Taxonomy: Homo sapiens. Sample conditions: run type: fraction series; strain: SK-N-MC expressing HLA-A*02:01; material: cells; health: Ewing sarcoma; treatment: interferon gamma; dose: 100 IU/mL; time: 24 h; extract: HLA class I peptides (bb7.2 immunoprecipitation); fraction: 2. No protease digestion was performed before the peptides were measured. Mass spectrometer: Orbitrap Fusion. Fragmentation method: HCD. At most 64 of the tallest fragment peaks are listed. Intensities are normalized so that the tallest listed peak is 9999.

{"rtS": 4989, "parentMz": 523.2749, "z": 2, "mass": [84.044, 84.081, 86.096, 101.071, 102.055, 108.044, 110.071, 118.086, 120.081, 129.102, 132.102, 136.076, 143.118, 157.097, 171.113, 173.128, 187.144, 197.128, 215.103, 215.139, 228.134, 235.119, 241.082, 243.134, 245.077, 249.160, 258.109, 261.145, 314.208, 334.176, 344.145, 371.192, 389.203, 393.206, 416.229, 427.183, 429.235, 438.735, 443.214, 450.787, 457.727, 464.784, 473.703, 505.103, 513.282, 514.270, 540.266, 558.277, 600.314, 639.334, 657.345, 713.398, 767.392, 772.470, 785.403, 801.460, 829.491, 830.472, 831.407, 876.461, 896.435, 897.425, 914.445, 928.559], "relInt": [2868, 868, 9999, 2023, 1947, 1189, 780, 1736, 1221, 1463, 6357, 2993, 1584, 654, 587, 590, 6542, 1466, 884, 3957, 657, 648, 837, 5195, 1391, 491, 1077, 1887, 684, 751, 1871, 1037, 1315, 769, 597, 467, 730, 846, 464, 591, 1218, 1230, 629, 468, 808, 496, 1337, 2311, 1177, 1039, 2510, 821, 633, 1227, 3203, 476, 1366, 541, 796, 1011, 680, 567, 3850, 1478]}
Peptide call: TLVDEVQEL [secure]
Chemical formula: C45H76N10O18; Mass error: +1.3 ppm; Explained intensity: 68%; Bonds covered: 7 of 8; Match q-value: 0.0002; Source protein: Phospholipid-transporting ATPase IA (ATP8A1, Q9Y2Q0); Measured neutral mass: 1044.535 Da; Order not fixed by the main ion series: T1-L2
Peak labels: 86.096 (immonium L/I) | 187.144 (a2) | 132.102 (y1) | 243.134 (y2-H2O) | 215.139 (b2) | 914.445 (b8) | 785.403 (b7) | 84.044 (immonium E-H2O) | 657.345 (b6) | 558.277 (b5) | 101.071 (immonium Q) | 102.055 (immonium E) | 261.145 (y2) | 344.145 (VDE internal) | 197.128 (b2-H2O) | 245.077 (DE internal) | 540.266 (b5-H2O) | 389.203 (y3) | 258.109 (QE internal) | 639.334 (b6-H2O) | 371.192 (y3-H2O) | 215.103 (VD internal) | 831.407 (y7) | 429.235 (b4) | 314.208 (b3) | 896.435 (b8-H2O) | 228.134 (VQ internal) | 767.392 (b7-H2O) | 897.425 (b8-NH3) | 514.270 (p-H2O 2+) | 443.214 (VDEV internal)
Probable co-eluting peptide: GLYLSPHFL, 2+, precursor 523.79. Ions: 171.113 (b2) | 334.176 (b3) | 416.229 (y3) | 513.282 (y4) | 600.314 (y5) | 713.398 (y6) | 876.461 (y7)